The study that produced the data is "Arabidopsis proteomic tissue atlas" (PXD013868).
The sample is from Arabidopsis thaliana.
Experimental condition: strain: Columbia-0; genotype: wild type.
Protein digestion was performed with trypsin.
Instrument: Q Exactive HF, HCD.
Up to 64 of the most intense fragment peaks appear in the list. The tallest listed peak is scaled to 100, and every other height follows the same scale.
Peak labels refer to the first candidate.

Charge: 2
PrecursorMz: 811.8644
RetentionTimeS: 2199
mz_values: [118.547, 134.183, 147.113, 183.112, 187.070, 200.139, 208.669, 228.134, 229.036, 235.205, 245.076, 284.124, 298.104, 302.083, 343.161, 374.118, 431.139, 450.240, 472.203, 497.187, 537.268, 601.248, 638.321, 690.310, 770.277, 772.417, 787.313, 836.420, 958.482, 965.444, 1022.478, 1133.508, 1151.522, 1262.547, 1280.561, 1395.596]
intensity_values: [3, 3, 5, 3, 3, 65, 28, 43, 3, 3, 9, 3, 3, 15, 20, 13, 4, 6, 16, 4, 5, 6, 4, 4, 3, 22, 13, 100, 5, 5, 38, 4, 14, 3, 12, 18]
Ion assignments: 147.113 y1 | 450.240 y4 | 537.268 y5 | 638.321 y6 | 836.420 y8 | 965.444 y9 | 1022.478 y10 | 1151.522 y11 | 1280.561 y12 | 1395.596 y13 | 228.134 b2 | 343.161 b3 | 472.203 b4 | 601.248 b5 | 787.313 b7 | 772.417 y8-CH4SO | 958.482 y10-CH4SO | 1133.508 y11-H2O | 1262.547 y12-H2O | 770.277 b7-NH3 | 200.139 a2 | 187.070 int EG | 245.076 int DE | 284.124 int GEP | 374.118 int DEE | 431.139 int DEEG
Best match: NLDEEGEPTTSGM[Oxidation]VK
Match confidence: 0.99
Modifications: oxidation on M13
Elemental formula: C65H107N17O29S
Theoretical neutral mass: 1621.7141 Da
Matched intensity: 87%
Bonds covered: 10 of 14
Neutral mass: 1621.714 Da
Stretches of unproven order: N1-L2, P8-T9, G12-V14